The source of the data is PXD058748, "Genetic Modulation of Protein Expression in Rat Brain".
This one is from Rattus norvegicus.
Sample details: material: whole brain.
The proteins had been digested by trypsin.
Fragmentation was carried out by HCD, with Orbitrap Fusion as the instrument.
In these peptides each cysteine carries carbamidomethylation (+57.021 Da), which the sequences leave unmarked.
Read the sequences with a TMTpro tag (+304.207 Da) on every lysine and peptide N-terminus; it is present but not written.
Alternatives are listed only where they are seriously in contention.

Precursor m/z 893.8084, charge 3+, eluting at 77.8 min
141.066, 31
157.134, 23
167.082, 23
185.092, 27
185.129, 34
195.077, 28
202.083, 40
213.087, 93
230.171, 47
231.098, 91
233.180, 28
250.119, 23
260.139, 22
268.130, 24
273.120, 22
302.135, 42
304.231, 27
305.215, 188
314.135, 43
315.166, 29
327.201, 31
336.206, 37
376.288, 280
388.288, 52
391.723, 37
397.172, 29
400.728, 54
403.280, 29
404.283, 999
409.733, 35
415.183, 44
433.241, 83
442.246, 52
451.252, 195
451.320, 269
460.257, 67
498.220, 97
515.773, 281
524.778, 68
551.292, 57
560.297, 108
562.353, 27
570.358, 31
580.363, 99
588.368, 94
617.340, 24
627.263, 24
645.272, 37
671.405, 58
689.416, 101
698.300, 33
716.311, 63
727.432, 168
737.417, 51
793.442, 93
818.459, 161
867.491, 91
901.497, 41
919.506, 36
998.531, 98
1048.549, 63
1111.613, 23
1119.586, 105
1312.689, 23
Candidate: VPSTETEALASNLM(+15.99)GMFEK [60%]; else VPSTETEALASNLMGM(+15.99)FEK [25%]
Localization is not certain.
Protein match: Rab GDP dissociation inhibitor alpha (Gdi1, P50398)
Location: 119-137
Protein's organism: Rattus norvegicus
Neutral mass: 2678.403 Da
Annotation (first sequence):
141.066, 31 "?"
157.134, 23 "int. AL-CO"
167.082, 23 "int. PS-H2O"
185.092, 27 "int. PS"
185.129, 34 "int. AL"
195.077, 28 "?"
202.083, 40 "int. SN"
213.087, 93 "int. TE-H2O"
230.171, 47 "?"
231.098, 91 "int. TE"
233.180, 28 "?"
250.119, 23 "?"
260.139, 22 "?"
268.130, 24 "?"
273.120, 22 "int. ASN"
302.135, 42 "int. TEA"
304.231, 27 "?"
305.215, 188 "whole tag"
314.135, 43 "?"
315.166, 29 "int. SNL"
327.201, 31 "?"
336.206, 37 "?"
376.288, 280 "a1"
388.288, 52 "?"
391.723, 37 "?"
397.172, 29 "?"
400.728, 54 "?"
403.280, 29 "?"
404.283, 999 "b1"
409.733, 35 "?"
415.183, 44 "int. PSTE"
433.241, 83 "?"
442.246, 52 "?"
451.252, 195 "?"
451.320, 269 "y1"
460.257, 67 "?"
498.220, 97 "?"
515.773, 281 "?"
524.778, 68 "?"
551.292, 57 "?"
560.297, 108 "?"
562.353, 27 "y2-H2O"
570.358, 31 "b3-H2O"
580.363, 99 "y2"
588.368, 94 "b3"
617.340, 24 "?"
627.263, 24 "?"
645.272, 37 "int. PSTETE"
671.405, 58 "b4-H2O"
689.416, 101 "b4"
698.300, 33 "?"
716.311, 63 "?"
727.432, 168 "y3"
737.417, 51 "?"
793.442, 93 "?"
818.459, 161 "b5"
867.491, 91 "?"
901.497, 41 "b6-H2O"
919.506, 36 "b6"
998.531, 98 "y6-CH4SO"
1048.549, 63 "b7"
1111.613, 23 "y7-CH4SO"
1119.586, 105 "b8"
1312.689, 23 "y9-CH4SO"